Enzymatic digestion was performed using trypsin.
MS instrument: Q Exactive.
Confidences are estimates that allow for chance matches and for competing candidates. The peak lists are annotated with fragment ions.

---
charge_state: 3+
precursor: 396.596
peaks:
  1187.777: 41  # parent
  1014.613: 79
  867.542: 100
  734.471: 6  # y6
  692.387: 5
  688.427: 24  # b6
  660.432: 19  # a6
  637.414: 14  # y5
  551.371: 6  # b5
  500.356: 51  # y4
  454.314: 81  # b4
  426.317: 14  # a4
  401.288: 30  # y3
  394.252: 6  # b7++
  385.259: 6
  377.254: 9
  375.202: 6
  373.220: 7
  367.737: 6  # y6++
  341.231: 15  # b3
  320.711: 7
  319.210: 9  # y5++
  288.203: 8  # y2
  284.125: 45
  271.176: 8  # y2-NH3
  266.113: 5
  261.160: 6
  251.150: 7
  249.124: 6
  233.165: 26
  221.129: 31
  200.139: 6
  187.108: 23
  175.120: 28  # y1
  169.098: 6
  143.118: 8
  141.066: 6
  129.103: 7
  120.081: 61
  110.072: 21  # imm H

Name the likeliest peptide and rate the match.
RALLPHVLLR [0.99]

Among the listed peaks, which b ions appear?
b3, b4, b5, b6 and b7.

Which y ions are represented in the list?
y1, y2, y3, y4, y5 and y6.